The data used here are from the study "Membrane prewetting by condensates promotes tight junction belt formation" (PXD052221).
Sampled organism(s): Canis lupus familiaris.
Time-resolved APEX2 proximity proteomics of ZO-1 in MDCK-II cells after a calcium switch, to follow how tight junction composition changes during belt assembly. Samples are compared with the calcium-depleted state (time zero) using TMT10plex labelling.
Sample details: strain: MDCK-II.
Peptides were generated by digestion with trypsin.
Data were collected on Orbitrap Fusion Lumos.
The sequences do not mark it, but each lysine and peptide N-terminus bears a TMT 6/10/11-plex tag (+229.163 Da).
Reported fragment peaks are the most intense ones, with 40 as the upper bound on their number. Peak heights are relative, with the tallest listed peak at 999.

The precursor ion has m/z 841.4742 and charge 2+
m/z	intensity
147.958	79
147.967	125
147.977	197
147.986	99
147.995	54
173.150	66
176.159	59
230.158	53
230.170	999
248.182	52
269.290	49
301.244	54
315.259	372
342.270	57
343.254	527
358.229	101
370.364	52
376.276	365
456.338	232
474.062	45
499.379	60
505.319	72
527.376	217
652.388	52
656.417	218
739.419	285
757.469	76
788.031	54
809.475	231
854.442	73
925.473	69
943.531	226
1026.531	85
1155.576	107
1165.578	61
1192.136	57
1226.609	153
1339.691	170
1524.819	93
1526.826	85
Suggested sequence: ILAETADSFEK [high]
Modified residues: only the fixed ones
Chemical formula: C70[13C]8H126N14[15N]2O24
Calculated monoisotopic mass: 1680.9340 Da
Precursor error: -0.1 ppm
Share of listed intensity explained: 71%
Bonds covered: 10 of 10
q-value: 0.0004
Source protein: Nucleoporin 88 (NUP88, A0A8C0PN84)
Organism: Canis lupus
Explained peaks: 376.28 (y1), 505.32 (y2), 652.39 (y3), 739.42 (y4), 854.44 (y5), 1026.53 (y7), 1155.58 (y8), 1226.61 (y9), 1339.69 (y10), 343.25 (b1), 456.34 (b2), 527.38 (b3), 656.42 (b4), 757.47 (b5), 943.53 (b7), 315.26 (a1), 499.38 (a3), 230.17 (whole tag)